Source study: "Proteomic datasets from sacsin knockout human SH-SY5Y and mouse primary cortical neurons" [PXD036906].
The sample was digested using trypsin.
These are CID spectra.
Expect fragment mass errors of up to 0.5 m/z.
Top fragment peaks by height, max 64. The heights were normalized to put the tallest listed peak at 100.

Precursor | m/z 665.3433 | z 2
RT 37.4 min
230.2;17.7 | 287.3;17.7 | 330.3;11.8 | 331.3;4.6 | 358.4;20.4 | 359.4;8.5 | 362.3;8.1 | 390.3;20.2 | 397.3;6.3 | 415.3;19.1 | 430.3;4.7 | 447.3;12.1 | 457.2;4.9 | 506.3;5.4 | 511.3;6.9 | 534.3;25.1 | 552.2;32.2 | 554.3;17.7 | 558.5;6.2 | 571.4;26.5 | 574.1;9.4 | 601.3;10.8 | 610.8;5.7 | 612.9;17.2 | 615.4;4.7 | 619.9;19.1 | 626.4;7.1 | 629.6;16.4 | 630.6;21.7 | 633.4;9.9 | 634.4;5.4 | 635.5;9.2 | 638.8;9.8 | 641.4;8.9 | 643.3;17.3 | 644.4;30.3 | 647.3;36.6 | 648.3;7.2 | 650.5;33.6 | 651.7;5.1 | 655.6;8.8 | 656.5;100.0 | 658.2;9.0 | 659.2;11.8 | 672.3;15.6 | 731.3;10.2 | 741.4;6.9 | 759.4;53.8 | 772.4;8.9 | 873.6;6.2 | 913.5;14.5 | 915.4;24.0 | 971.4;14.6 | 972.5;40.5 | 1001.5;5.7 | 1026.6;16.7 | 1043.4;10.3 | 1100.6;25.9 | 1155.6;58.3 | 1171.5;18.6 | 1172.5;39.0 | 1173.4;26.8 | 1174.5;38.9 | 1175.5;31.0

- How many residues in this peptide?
  Number of residues: 11.

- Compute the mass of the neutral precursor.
  1328.672 Da, from (m/z − 1.00728) × 2.

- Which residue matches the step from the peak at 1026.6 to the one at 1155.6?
  Delta = 129.0; match: glutamate (E) (residue mass 129.0).

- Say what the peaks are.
  656.5: p-H2O(2+); 1155.6: b10; 759.4: b6; 972.5: y9; 571.4: y5; 915.4: y8; 358.4: b2; 415.3: b3; 287.3: b1; 554.3: y5-NH3; 1026.6: b9; 672.3: b5; 913.5: b8; 330.3: a2; 1043.4: y10; 658.2: y6; 641.4: y6-NH3; 741.4: b6-H2O; 397.3: b3-H2O; 457.2: y4-NH3

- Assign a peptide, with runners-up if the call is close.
  (tmt)-GAGPC(cam)SPGLER
Confidence in the match: firm, 99%